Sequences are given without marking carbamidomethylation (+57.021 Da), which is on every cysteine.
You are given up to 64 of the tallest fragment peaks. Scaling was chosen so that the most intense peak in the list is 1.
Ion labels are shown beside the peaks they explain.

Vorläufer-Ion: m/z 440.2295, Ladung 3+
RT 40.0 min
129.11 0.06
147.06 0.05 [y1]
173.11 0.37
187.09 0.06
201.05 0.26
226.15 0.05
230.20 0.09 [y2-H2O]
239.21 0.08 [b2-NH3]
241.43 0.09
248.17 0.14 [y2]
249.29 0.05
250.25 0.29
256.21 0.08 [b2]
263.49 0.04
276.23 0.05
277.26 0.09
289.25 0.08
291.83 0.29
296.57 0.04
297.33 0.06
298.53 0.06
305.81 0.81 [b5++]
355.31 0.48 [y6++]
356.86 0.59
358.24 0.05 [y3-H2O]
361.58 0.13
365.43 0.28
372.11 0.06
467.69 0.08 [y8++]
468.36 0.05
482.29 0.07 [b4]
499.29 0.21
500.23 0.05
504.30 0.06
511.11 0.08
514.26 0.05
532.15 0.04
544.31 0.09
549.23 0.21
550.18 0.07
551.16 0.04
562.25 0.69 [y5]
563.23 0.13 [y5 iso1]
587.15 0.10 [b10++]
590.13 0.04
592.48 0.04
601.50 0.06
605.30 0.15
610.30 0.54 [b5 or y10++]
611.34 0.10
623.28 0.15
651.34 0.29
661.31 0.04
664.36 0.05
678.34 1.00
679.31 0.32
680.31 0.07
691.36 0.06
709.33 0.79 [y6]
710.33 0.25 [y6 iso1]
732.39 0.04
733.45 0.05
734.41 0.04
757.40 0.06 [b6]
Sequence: VREPQFEGQTK
Certainty: near certain, 99%
PTMs: none
Elemental formula: C57H91N17O19
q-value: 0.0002
Taxon: Bdellovibrio bacteriovorus

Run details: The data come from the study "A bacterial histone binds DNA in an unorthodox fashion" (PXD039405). Sample details: organism: Bdellovibrio bacteriovorus; material: cells; extract: sucrose gradient top fraction (soluble cytosolic proteins); method: LTQ Orbitrap Velos, CID, 120 min stepped gradient. Proteolysis: trypsin. The peptide ions were fragmented by CID. Fragment tolerance: 0.5 m/z.